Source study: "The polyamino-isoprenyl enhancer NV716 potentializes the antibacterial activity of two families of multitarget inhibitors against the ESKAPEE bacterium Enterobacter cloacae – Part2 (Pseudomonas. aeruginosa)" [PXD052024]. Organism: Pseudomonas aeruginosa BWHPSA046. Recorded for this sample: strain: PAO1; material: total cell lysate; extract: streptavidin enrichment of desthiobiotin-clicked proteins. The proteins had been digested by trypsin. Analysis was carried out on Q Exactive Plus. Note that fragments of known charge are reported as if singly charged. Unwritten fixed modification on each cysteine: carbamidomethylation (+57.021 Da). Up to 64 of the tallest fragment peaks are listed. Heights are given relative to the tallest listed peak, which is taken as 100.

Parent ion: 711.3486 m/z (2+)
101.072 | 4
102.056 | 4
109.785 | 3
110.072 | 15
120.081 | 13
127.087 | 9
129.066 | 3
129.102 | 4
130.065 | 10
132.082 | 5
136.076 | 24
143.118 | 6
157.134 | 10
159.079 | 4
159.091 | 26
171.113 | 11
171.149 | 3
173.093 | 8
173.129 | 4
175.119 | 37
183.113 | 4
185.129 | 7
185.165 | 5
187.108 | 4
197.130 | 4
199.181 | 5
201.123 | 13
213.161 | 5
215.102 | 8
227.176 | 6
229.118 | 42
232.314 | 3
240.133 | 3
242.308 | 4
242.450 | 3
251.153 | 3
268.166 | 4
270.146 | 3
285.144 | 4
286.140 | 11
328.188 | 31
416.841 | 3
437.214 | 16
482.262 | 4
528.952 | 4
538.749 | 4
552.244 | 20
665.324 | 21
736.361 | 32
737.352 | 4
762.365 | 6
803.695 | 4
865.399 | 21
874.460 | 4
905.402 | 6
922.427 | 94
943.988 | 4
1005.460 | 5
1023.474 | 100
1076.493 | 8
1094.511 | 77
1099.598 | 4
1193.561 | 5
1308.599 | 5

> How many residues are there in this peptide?
13 residues.

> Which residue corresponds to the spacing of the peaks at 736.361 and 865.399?
The interval measures 129.038 and matches glutamate (E), residue mass 129.043.

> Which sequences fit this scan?
LDVATGEAIDFDR - very high

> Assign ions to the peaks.
y9: 1023.474
y8: 922.427
y10: 1094.511
b2: 229.118
y1: 175.119
y6: 736.361
b3: 328.188
y7: 865.399
y5: 665.324
y4: 552.244
y3: 437.214
F immonium: 120.081
a2: 201.123
DVA internal: 286.140
VA internal: 171.113
AI-CO internal: 157.134
AT internal: 173.093
DV internal: 215.102
y10-H2O: 1076.493
AI internal: 185.129
y8-NH3: 905.402
VA-CO internal: 143.118
y9-H2O: 1005.460
y12: 1308.599
DV-CO internal: 187.108
b5-H2O: 482.262
y10-H2O 2+: 538.749
E immonium: 102.056

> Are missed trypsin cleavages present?
It has none.

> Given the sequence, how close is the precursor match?
Error -0.5 ppm vs. calculated m/z 711.3490.

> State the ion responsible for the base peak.
At m/z 1023.474 the ion is y9, which denotes the last 9 residues (TGEAIDFDR), charge 1+.

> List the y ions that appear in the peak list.
y1, y3, y4, y5, y6, y7, y8, y9, y10 and y12.